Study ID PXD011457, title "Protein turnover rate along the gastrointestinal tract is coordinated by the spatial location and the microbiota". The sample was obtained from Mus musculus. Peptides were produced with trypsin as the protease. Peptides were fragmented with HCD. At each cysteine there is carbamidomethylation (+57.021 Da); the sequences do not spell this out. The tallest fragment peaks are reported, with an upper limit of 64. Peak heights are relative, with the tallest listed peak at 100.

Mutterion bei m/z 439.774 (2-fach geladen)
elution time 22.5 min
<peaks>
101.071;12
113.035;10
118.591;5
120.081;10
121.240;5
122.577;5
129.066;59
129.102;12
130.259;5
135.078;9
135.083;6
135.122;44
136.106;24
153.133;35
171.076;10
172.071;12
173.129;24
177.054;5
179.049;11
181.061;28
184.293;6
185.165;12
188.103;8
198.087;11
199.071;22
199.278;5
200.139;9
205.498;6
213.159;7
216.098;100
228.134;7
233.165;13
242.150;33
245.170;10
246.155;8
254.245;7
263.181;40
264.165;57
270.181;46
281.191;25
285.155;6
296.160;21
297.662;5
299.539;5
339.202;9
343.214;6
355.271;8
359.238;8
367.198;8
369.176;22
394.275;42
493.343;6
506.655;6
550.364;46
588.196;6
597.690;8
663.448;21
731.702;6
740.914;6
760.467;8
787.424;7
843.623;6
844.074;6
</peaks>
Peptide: TNLGVIQK[+6.0201], probability 99%
PTMs: a heavy SILAC label on K8; Formula: C32[13C]6H69N11O12; Share of listed intensity explained: 62%; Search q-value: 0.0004; Neutral mass: 877.533 Da; Residues whose order the peaks leave open: T1-N2
Fragment matches: 153.133 = y(1); 281.191 = y(2); 394.275 = y(3); 493.343 = y(4); 550.364 = y(5); 663.448 = y(6); 216.098 = b(2); 135.122 = y(1)-H2O; 136.106 = y(1)-NH3; 263.181 = y(2)-H2O; 264.165 = y(2)-NH3; 760.467 = y(7)-NH3; 198.087 = b(2)-H2O; 199.071 = b(2)-NH3; 369.176 = b(4)-NH3; 188.103 = a(2); 185.165 = internal VI-CO; 200.139 = internal NL-CO; 213.159 = internal VI; 228.134 = internal NL; 242.150 = internal IQ; 270.181 = internal LGV; 285.155 = internal NLG; 101.071 = Imm-Q